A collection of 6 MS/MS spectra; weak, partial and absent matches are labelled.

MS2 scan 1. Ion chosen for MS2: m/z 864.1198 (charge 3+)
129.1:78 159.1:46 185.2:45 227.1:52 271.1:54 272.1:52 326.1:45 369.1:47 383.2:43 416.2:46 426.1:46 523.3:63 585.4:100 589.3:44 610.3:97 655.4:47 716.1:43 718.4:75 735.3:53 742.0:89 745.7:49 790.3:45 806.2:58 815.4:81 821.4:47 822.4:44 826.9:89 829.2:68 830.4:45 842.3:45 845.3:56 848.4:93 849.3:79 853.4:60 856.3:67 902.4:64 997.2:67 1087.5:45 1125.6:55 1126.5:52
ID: LPDSHLNAIQEEIVQSPELDTIK picked at isotope +1 [0.80]
Assigned peaks: y1-H2O 129.1; b3 326.1; y5 589.3; y6 718.4; y7 815.4; b8 848.4; y8 902.4

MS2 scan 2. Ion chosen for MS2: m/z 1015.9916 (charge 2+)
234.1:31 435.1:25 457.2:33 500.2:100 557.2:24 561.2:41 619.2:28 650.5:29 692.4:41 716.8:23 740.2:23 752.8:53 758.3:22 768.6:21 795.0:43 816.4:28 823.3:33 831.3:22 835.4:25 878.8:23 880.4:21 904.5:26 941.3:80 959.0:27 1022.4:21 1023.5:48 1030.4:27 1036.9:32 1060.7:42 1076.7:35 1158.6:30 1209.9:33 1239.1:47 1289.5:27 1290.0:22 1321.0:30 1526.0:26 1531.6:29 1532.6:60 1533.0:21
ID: DRLN[Deamidated]GGAGNDILTGDASIDR [0.55]
Assigned peaks: b4 500.2; b5 557.2; y5 561.2; y18^2 880.4; y12 1289.5; y16 1531.6

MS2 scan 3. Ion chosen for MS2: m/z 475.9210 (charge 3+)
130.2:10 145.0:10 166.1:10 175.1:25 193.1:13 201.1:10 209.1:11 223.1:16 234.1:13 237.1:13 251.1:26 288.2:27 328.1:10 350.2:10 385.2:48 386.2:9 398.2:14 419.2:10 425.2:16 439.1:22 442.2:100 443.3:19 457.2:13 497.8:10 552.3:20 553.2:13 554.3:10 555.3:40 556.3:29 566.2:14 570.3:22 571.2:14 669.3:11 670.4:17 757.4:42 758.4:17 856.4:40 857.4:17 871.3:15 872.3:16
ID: N[Deamidated]GFIHVSDLGPLR [0.70]
Assigned peaks: a2 145.0; y1 175.1; y3^2 193.1; y2 288.2; y3 385.2; y3 isotope 386.2; y4 442.2; y4 isotope 443.3; y9^2 497.8; b5-H2O 552.3; y5 555.3; b5 570.3; b6 669.3; y6 670.4; y7 757.4; y7 isotope 758.4; y8 856.4; y8 isotope 857.4; b8 871.3

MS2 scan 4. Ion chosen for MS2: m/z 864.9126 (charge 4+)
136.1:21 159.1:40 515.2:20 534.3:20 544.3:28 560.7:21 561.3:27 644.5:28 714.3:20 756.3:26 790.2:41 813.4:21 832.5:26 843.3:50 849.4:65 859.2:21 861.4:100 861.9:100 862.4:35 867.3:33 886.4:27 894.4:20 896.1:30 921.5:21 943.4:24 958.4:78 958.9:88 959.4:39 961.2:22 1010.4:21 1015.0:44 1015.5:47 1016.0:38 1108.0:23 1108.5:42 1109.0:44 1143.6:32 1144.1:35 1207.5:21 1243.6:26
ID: VGPM[Oxidation]NN[Deamidated]GDGLAQAWLGHPIFEDRDGEELFVR [0.35]
Assigned peaks: imm. W 159.1; b5 515.2; y4 534.3; y9^2 561.3; y12^2 756.3; y13^2 813.4; y7-NH3 832.5; y7 849.4; b9 859.2; y25^3 943.4; y16^2 958.9; y17^2 1015.0; y18^2 1108.5; y19^2 1143.6; y20^2 1207.5; y21^2 1243.6

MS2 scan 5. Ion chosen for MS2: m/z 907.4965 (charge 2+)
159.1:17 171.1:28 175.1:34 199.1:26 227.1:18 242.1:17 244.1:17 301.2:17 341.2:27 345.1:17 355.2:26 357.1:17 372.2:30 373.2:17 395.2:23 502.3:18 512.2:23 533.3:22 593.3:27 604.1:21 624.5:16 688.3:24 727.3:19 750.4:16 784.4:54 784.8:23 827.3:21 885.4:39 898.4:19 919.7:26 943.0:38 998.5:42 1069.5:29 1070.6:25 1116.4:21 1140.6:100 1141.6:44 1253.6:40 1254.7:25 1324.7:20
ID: GIFN[Deamidated]GAIAALTGPQEVVR [0.90]
Mass error: +2.8 ppm
Cleavages seen: 11 of 17
Order taken from the database: G1-I2, F3-G5, G12-Q14
Assigned peaks: b2 171.1; y1 175.1; y3-H2O 355.2; y3 373.2; y4 502.3; a6 533.3; y6 or b8-H2O 727.3; y7 784.4; y8 885.4; p-H2O^2 898.4; y9 998.5; y10 1069.5; y10 isotope 1070.6; y11 1140.6; y11 isotope 1141.6; y12 1253.6; y12 isotope 1254.7; y13 1324.7

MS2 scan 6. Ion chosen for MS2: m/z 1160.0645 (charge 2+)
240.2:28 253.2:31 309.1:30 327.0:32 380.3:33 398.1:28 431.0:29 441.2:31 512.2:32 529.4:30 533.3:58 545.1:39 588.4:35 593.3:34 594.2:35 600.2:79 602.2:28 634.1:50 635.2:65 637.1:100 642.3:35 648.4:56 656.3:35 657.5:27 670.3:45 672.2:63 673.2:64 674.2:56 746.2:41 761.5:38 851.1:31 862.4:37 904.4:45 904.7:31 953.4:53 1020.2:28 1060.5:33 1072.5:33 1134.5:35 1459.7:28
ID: DC[Carbamidomethyl]PTQVSVEAVAEATIN[Deamidated]C[Carbamidomethyl]LLK [0.90]
Mass error: +0.5 ppm
Cleavages seen: 5 of 20
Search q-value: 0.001
Order taken from the database: D1-Q5, V6-A14, C18-K21
Assigned peaks: y4 533.3; b5 602.2; y5 648.4; y6 761.5; y7 862.4

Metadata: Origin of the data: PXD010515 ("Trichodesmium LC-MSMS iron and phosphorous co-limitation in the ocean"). Sample organism: Trichodesmium erythraeum IMS101. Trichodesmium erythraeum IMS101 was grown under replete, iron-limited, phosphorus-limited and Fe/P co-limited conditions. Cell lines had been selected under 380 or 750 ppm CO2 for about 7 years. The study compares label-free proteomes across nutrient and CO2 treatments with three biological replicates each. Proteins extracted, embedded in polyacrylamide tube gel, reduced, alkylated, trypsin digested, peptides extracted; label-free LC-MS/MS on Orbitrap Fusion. Experimental condition: strain: IMS101. The digest was prepared with trypsin. Data acquired on Orbitrap Fusion. Fragment m/z values are accurate only to about 0.5.